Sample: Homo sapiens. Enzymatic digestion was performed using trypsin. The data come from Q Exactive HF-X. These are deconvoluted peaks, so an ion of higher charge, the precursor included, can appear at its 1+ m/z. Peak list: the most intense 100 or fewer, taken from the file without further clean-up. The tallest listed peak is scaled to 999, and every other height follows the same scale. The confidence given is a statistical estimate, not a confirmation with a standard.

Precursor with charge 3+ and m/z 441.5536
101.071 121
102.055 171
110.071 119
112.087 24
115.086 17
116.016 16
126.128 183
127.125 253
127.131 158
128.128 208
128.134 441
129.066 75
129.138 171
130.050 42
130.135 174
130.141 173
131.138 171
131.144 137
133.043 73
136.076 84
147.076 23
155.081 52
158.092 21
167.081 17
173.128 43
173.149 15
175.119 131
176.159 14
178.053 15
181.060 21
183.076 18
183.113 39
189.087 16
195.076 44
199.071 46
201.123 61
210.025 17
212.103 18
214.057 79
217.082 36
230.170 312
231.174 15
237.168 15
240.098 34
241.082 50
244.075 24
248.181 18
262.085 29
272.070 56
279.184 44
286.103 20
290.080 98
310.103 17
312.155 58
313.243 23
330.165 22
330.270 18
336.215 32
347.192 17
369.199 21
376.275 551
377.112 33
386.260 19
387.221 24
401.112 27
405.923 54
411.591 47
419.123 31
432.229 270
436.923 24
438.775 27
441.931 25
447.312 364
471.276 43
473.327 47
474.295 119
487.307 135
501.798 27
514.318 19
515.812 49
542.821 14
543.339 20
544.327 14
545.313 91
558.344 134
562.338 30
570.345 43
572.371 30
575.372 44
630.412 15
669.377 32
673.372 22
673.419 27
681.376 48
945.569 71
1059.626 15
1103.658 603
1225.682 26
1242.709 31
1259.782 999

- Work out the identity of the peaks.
  376.28 is y1 +K[TMT6plex], 447.31 is y2 +A, 575.37 is y3 +Q, 201.12 is b2 +LS, 330.17 is b3 +E, 558.34 is y3-NH3, 183.11 is b2-H2O, 312.16 is b3-H2O, 173.13 is a2, 101.07 is immonium Q, 102.06 is immonium E, 133.04 is immonium C(cam), 230.17 is tag ion, 126.13 is tag reporter, 127.13 is tag reporter, 127.13 is tag reporter, 128.13 is tag reporter, 128.13 is tag reporter, 129.14 is tag reporter, 130.14 is tag reporter, 130.14 is tag reporter, 131.14 is tag reporter, 131.14 is tag reporter, 231.17 is tag ion iso1

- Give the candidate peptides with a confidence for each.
  LSEC[Carbamidomethyl]EEQAK[TMT6plex] (confident)

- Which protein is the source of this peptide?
  Staphylococcal nuclease domain-containing protein 1 (SND1, Q7KZF4), residues 149 to 157.